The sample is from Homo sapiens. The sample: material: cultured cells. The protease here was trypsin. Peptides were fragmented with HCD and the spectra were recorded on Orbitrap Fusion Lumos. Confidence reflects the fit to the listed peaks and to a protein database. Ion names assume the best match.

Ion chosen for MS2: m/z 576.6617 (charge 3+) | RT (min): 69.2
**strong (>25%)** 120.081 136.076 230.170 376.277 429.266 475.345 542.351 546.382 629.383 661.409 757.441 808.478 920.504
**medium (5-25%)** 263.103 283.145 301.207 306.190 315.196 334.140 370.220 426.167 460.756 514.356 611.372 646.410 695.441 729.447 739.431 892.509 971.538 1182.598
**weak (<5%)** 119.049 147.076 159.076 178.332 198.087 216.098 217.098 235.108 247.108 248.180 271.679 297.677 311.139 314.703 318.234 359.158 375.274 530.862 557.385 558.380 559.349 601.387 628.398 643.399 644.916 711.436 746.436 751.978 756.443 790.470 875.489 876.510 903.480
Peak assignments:
| m/z | ion |
|---|---|
| 120.08 | imm(F) |
| 136.08 | imm(Y) |
| 198.09 | internal-SQ-H2O |
| 216.10 | internal-SQ |
| 230.17 | intact tag |
| 235.11 | internal-FD-CO |
| 263.10 | internal-FD |
| 283.15 | internal-YF-CO |
| 301.21 | b1 |
| 311.14 | internal-YF |
| 334.14 | internal-FDA |
| 376.28 | y1 |
| 426.17 | internal-YFD |
| 429.27 | b2 |
| 475.35 | y2 |
| 514.36 | a3 |
| 542.35 | b3 |
| 546.38 | y3 |
| 601.39 | a4 |
| 611.37 | b4-H2O |
| 629.38 | b4 |
| 643.40 | y4-H2O |
| 661.41 | y4 |
| 729.45 | a5 |
| 739.43 | b5-H2O |
| 757.44 | b5 |
| 790.47 | y5-H2O |
| 808.48 | y5 |
| 892.51 | a6 |
| 903.48 | b6-NH3 |
| 920.50 | b6 |
| 971.54 | y6 |
| 1182.60 | b8 |
Putative peptide: (tmt)-AQLSQYFDAVK(tmt), probability 99%
Mods: a TMT 6/10/11-plex tag on the N-terminus and a TMT 6/10/11-plex tag on K11
Chemical formula: C74[13C]8H128N16[15N]2O22
Share of listed intensity explained: 88%
Bonds covered: 10 of 10
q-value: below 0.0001
Species: Homo sapiens
Observed mass: 1726.963 Da
Order taken from the database: none